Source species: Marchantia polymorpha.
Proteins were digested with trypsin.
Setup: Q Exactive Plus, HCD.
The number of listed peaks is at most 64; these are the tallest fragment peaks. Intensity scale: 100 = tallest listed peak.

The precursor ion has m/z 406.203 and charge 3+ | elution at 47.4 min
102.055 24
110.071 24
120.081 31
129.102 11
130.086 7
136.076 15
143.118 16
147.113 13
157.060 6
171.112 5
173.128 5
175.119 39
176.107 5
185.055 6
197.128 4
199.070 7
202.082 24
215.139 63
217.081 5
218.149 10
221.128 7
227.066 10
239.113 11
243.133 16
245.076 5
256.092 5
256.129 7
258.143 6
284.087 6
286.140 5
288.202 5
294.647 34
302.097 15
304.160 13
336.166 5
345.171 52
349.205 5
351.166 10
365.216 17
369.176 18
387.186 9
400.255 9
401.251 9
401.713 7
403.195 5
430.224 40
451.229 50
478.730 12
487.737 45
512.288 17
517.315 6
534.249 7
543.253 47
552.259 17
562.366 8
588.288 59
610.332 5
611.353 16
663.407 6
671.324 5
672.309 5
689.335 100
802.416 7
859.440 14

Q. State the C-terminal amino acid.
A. Residue: arginine (R).

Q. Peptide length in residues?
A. 10 residues in total.

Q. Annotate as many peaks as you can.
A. E immonium at 102.06; H immonium at 110.07; F immonium at 120.08; internal GI-CO at 143.12; internal GI at 171.11; y1 at 175.12; a2 at 215.14; internal ED-CO at 217.08; internal ED-H2O at 227.07; internal TH at 239.11; b2 at 243.13; internal ED at 245.08; internal EDG-H2O at 284.09; internal DGI at 286.14; y4 2+ at 294.65; internal EDG at 302.10; y2 at 304.16; y5-H2O 2+ at 336.17; y5 2+ at 345.17; internal DGIT at 387.19; y6 2+ at 401.71; y7 2+ at 430.22; y3 at 451.23; y8-H2O 2+ at 478.73; y8 2+ at 487.74; y9-H2O 2+ at 543.25; y9 2+ at 552.26; y4 at 588.29; y5-H2O at 671.32; y5-NH3 at 672.31; y5 at 689.34; y6 at 802.42; y7 at 859.44

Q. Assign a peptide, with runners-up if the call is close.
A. LEDGITHFER (0.99)